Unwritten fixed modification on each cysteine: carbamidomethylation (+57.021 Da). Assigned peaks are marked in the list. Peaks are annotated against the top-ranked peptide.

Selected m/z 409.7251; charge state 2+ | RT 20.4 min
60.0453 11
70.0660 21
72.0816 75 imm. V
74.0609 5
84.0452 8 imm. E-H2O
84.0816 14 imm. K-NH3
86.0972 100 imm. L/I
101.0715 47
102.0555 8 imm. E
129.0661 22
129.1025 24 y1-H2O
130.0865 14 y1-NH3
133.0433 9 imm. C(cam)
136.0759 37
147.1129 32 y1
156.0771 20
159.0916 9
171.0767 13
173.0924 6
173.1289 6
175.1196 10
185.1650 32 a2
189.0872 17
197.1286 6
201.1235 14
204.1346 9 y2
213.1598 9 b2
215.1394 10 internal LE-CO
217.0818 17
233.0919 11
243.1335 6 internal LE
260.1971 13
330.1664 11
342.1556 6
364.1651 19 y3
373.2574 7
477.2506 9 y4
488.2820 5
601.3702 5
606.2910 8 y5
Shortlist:
- VLELCGK (99%)
Mods: only the fixed ones
Calculated mass: 817.4368 Da
Mass error: -1.4 ppm
Share of listed intensity explained: 55%
Protein match: ES1 protein homolog, mitochondrial (A0ABI7YWJ1)
Protein positions: 227-233
Protein's organism: Felis catus
Residues whose order the peaks leave open: V1-L2

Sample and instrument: The sample was obtained from Felis catus. Experimental condition: material: brain tissue; health: healthy. The digesting enzyme was trypsin. Acquired on Q Exactive HF with HCD.